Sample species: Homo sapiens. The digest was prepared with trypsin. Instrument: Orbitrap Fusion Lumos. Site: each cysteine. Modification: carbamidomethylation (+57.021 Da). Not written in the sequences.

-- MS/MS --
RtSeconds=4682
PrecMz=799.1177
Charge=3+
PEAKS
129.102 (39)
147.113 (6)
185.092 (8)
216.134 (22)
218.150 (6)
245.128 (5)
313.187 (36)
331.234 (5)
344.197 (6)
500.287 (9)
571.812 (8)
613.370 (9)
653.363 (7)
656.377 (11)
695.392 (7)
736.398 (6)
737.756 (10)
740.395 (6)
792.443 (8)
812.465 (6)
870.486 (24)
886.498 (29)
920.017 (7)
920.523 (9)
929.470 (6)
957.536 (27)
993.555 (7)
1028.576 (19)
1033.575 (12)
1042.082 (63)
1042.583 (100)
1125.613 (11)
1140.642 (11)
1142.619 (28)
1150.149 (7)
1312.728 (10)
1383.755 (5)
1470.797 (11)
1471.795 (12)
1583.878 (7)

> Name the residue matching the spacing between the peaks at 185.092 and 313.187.
They sit 128.095 apart, and that matches lysine (K) (residue mass 128.095).

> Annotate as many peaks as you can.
[(147.113, "y1 +K"), (218.150, "y2 +A"), (331.234, "y3 +L"), (886.498, "y8"), (957.536, "y9 +A"), (1028.576, "y10 +A"), (1142.619, "y11 +N"), (571.812, "y11^2"), (1312.728, "y13 +GI"), (1383.755, "y14 +A"), (1470.797, "y15 +S"), (1583.878, "y16 +L"), (792.443, "y16^2"), (870.486, "y18^2 +GV"), (920.017, "y19^2 +V"), (993.555, "y20^2 +F"), (1042.082, "y21^2 +P"), (737.756, "y22^3 +K"), (185.092, "b2 +PS"), (313.187, "b3 +K"), (656.377, "b6 +PFV"), (812.465, "b8 +GV"), (1140.642, "b12"), (129.102, "y1-H2O"), (1033.575, "y21-NH3^2"), (695.392, "b7-H2O"), (216.134, "internal SK"), (245.128, "internal PF"), (344.197, "internal PFV"), (500.287, "internal PFVGV"), (613.370, "internal PFVGVL"), (653.363, "internal PNKELA"), (920.523, "y19^2+i"), (1042.583, "y21^2+i"), (1471.795, "y15+i")]

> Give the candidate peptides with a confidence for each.
PSKPFVGVLSAGINAASPNKELAK
Conf.: 0.99